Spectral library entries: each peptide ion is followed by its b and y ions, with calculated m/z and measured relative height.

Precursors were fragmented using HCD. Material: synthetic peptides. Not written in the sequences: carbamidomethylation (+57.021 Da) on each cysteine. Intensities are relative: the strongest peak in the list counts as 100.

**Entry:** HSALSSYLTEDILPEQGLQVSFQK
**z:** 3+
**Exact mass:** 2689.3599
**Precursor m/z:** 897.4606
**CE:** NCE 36
Ion m/z	relative abundance (%)	Ion
147.113	14	y1
225.098	23	b2
275.171	15	y2
296.135	14	b3
409.219	24	b4
422.240	13	y3
480.743	18	b9++
496.251	17	b5
509.272	40	y4
583.283	14	b6
608.340	15	y5
736.399	17	y6
746.347	59	b7
859.431	47	b8
906.504	23	y8
1034.563	9	y9
1089.521	10	b10
1204.548	100	b11
1260.658	50	y11
1317.632	18	b12
1373.742	10	y12
1430.716	12	b13
END

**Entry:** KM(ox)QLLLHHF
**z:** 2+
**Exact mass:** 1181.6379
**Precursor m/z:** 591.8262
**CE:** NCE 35
Ion m/z	relative abundance (%)	Ion
166.086	16	y1
276.138	8	b2
303.145	100	y2
440.204	28	y3
440.757	2	b7++
509.287	7	b8++
527.779	3	y8++
553.288	9	y4
630.364	5	b5
666.372	12	y5
743.448	11	b6
779.456	9	y6
880.507	19	b7
907.515	8	y7
1054.550	6	y8
END

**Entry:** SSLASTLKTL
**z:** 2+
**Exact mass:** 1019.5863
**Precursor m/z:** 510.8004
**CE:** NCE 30
Ion m/z	relative abundance (%)	Ion
132.102	58	y1
175.071	38	b2
233.150	33	y2
288.155	50	b3
288.192	6	y5++
359.193	24	b4
361.245	42	y3
423.768	7	y8++
446.225	3	b5
474.329	15	y4
575.376	18	y5
662.408	93	y6
733.445	100	y7
846.529	26	y8
END

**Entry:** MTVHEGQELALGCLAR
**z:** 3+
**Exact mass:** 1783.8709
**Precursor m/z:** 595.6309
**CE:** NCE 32
Ion m/z	relative abundance (%)	Ion
175.119	9	y1
233.095	2	b2
246.156	5	y2
260.139	1	y4++
345.192	4	y6++
359.240	7	y3
392.176	3	b7++
456.698	16	b8++
469.223	6	b4
513.240	6	b9++
519.271	15	y4
548.758	1	b10++
576.292	100	y5
598.265	7	b5
655.287	3	b6
689.376	55	y6
727.364	1	y13++
760.413	50	y7
783.345	14	b7
873.497	6	y8
912.388	48	b8
1002.540	1	y9
1025.472	10	b9
1096.509	15	b10
END

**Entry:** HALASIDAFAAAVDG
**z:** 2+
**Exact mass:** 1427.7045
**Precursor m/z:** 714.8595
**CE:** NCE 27
Ion m/z	relative abundance (%)	Ion
191.066	5	y2
209.103	1	b2
290.135	7	y3
361.172	3	y4
390.206	8	b8++
393.224	2	b4
432.209	2	y5
463.740	38	b9++
499.259	100	b10++
503.246	1	y6
534.777	69	b11++
570.296	21	b12++
593.341	1	b6
708.367	3	b7
779.405	15	b8
926.473	10	b9
997.510	10	b10
1068.547	10	b11
1139.584	16	b12
END